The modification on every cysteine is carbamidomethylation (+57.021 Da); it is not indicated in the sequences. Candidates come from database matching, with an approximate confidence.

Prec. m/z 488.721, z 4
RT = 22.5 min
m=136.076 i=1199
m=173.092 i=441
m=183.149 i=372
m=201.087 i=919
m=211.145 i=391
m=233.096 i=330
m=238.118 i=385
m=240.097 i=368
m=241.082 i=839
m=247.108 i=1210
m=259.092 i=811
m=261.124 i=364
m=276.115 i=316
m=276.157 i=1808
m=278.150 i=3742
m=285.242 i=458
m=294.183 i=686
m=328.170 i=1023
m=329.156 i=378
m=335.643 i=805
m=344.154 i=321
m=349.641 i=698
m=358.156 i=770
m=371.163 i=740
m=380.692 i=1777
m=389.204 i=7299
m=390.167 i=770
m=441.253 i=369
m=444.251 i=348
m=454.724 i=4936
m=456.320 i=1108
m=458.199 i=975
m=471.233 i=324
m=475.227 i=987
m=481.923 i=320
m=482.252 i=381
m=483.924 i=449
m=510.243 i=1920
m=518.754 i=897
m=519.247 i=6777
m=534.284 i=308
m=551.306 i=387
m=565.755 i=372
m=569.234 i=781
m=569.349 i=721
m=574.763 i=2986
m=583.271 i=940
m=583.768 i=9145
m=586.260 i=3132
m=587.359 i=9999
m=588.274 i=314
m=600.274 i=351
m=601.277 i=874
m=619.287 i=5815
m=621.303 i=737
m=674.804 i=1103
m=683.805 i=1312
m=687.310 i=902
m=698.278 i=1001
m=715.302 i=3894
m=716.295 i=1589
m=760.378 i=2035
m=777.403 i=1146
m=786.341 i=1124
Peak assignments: y4 (551.31); y4++ (276.16); y6 +PE (777.40); y6++ (389.20); y7++ +M (454.72); y8++ +Q[+0.9840] (519.25); y9++ +E (583.77); y10++ +A (619.29); y11++ +E (683.81); b3 +DGR (329.16); b4 +E (458.20); b5 +Q (586.26); b6 +E (715.30); b6++ (358.16); b7 +A (786.34); y4-NH3 (534.28); y6-NH3 (760.38); y6-NH3++ (380.69); y8-H2O++ (510.24); y9-H2O++ (574.76); y11-H2O++ (674.80); b5-NH3 (569.23); b6-NH3 (698.28); b6-NH3++ (349.64); a6 (687.31); internal EA-CO (173.09); internal EA (201.09); internal EQ[+0.9840]-H2O (241.08); internal EQ[+0.9840] (259.09); internal PEY (390.17); internal GREQ (471.23); imm Y (136.08)
What it could be:
  DGREQEAEQ[+0.9840]MPEYRGR (very strong)
Formula: C78H122N26O31S
Source protein: Butyrophilin subfamily 1 member A1 (BTN1A1, Q13410)
Protein's organism: Homo sapiens
Measured neutral mass: 1950.855 Da
Order taken from the database: D1-R3, P11-E12, Y13-R16

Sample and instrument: Sample: Homo sapiens. Experimental condition: material: breast milk. Protein digestion was performed with trypsin. The method of fragmentation was HCD.